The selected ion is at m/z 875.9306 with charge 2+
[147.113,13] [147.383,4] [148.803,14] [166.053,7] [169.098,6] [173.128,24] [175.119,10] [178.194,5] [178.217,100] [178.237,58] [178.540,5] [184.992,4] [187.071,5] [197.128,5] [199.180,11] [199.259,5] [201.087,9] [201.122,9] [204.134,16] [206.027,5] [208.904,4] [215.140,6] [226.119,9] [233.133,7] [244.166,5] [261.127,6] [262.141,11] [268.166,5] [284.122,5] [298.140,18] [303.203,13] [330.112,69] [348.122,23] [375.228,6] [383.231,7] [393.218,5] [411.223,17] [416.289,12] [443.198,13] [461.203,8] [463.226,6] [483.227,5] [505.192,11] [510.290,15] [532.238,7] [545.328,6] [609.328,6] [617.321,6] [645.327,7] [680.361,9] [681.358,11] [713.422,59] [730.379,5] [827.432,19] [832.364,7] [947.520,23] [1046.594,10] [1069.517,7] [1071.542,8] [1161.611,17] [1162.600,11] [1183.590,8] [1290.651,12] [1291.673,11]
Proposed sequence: EAM[Oxidation]LEDVAYPAEIVGK (99%)
Chemical formula: C77H123N17O27S | Intensity explained: 42% | Bond coverage: 12 of 15 | From protein: Small ribosomal subunit protein eS7y (RPS7B, Q9M885) | Precursor neutral mass: 1749.847 Da | Specificity: one end was not made by the enzyme
Peaks accounted for: 147.113 y_1 | 201.087 b_2 | 204.134 y_2 | 284.122 b_3-CH4SO | 298.140 internal PAE | 303.203 y_3 | 330.112 b_3-H2O | 348.122 b_3 | 411.223 internal PAEI | 416.289 y_4 | 443.198 b_4-H2O | 461.203 b_4 | 510.290 internal PAEIV | 545.328 y_5 | 713.422 y_7 | 947.520 y_9 | 1046.594 y_10 | 1161.611 y_11 | 1290.651 y_12

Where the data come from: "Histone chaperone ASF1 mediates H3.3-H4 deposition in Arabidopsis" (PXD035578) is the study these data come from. Species of origin: Arabidopsis thaliana. Enzyme: trypsin. Precursors were fragmented using HCD.